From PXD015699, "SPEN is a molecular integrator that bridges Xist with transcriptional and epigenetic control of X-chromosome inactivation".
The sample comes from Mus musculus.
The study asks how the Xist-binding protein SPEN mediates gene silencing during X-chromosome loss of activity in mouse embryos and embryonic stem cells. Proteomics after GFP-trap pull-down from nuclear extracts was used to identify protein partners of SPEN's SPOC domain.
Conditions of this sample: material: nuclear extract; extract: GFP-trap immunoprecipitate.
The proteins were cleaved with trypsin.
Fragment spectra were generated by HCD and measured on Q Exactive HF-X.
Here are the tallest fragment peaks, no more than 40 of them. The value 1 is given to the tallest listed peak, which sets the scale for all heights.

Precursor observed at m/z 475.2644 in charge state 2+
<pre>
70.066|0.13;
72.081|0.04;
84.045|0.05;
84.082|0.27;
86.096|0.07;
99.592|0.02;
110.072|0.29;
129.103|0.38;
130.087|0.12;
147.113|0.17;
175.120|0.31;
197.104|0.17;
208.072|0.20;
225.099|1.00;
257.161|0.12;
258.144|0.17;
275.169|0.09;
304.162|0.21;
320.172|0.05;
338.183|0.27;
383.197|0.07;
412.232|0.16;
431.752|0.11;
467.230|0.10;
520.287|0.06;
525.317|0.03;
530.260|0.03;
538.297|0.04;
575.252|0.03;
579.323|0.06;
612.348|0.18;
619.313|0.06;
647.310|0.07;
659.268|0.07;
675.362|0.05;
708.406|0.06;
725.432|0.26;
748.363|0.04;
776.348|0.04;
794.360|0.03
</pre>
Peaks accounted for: y(1) 147.113; y(2) 275.169; y(3) 412.232; y(4) 525.317; y(5) 612.348; y(6) 725.432; y(7) 2+ 431.752; b(2) 225.099; b(3) 338.183; b(5) 538.297; b(6) 675.362; y(1)-H2O 129.103; y(1)-NH3 130.087; y(2)-H2O 257.161; y(2)-NH3 258.144; y(6)-NH3 708.406; b(3)-H2O 320.172; b(5)-H2O 520.287; a(2) 197.104; Imm-Q-NH3 84.045; Imm-K-NH3 84.082; Imm-L/I 86.096; Imm-H 110.072
Top hit: SHLSIHQK (prob. 99%)
Modified residues: none
Calculated monoisotopic mass: 948.5141 Da
Mass error: +0.1 ppm
Matched intensity: 73%
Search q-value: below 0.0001
Neutral mass: 948.514 Da
Residues whose order the peaks leave open: none